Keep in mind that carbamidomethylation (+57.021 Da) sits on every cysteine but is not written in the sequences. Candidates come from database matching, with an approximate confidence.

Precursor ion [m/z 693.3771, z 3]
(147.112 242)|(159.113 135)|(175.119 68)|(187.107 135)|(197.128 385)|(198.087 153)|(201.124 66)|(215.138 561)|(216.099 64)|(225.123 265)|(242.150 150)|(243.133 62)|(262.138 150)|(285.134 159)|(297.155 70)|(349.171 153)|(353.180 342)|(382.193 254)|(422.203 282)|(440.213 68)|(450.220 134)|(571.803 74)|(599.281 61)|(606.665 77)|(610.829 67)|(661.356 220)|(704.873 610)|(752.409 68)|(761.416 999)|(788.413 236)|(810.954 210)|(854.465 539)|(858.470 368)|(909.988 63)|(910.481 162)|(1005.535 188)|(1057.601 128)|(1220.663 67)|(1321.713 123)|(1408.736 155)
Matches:
1) ELQSVLSTYLRPLQTSDK	99%
Modified residues: none | Elemental formula: C91H152N24O31 | Calculated mass: 2077.1055 Da | Share of listed intensity explained: 74% | Cleavages seen: 13 of 17 | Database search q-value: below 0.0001 | Organism: Mus musculus | Order not shown by the fragments: E1-L2, L10-R11, P12-Q14
Fragment assignments:
y1: 147.112
int SV-CO: 159.113
int SV: 187.107
int QS-H2O: 198.087
int LS: 201.124
a2: 215.138
int QS: 216.099
b2-H2O: 225.123
int LQ: 242.150
b2: 243.133
y2: 262.138
y3: 349.171
b3-H2O: 353.180
b4-H2O: 440.213
y4: 450.220
y10++: 610.829
y11++: 661.356
y12++: 704.873
y13-H2O++: 752.409
y13++: 761.416
y7: 788.413
y14++: 810.954
y15++: 854.465
y16-NH3++: 909.988
y9: 1057.601
y10: 1220.663
y11: 1321.713
y12: 1408.736

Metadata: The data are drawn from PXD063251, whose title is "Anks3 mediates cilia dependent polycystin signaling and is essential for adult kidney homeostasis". The sample material stems from Mus musculus. The sample: strain: Pkd1 flox/flox; Pax8rtTA; TetOCre; material: primary kidney cell culture; extract: anti-Anks3 immunoprecipitate, 75 kDa gel band. Enzyme: trypsin. Data were collected on Q Exactive Plus.